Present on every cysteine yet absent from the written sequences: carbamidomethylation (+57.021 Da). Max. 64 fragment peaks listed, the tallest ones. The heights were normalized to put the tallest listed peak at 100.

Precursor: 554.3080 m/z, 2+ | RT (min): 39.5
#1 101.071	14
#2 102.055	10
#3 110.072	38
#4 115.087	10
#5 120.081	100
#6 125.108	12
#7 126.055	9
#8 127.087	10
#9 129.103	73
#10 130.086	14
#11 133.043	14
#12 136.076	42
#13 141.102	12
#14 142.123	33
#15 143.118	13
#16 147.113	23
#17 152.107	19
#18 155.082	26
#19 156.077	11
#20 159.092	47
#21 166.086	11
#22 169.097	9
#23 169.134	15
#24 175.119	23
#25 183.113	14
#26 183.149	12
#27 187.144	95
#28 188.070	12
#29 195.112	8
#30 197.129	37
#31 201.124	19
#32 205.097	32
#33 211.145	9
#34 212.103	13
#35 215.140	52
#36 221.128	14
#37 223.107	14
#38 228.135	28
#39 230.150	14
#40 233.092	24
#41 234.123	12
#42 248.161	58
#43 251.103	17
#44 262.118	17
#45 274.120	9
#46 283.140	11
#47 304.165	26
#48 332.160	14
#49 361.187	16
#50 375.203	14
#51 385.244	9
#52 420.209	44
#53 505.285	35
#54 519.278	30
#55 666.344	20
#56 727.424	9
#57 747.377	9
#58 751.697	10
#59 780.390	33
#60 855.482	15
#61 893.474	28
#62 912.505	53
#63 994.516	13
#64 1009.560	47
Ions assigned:
F immonium	120.081
y1-H2O	129.103
y1-NH3	130.086
y1	147.113
a2	187.144
b2-H2O	197.129
b2	215.140
y2-H2O	230.150
y2	248.161
FVG internal	304.165
NFV internal	361.187
LNF internal	375.203
y4	420.209
y5	519.278
y6	666.344
y7	780.390
y8	893.474
y9	994.516
Putative peptide: LTLNFVGDTK - 99%
Mods: none | Formula: C50H82N12O16 | Monoisotopic mass: 1106.5972 Da | Error: +3.9 ppm | Bonds covered: 8 of 9 | Neutral mass: 1106.601 Da | Residues the ladder does not order: G7-D8

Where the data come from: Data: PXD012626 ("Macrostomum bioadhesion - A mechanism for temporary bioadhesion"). In terms of species, the sample is from Macrostomum lignano. The sample: strain: DV1. Protease for the digest: trypsin. MS instrument: Q Exactive | fragmentation: HCD.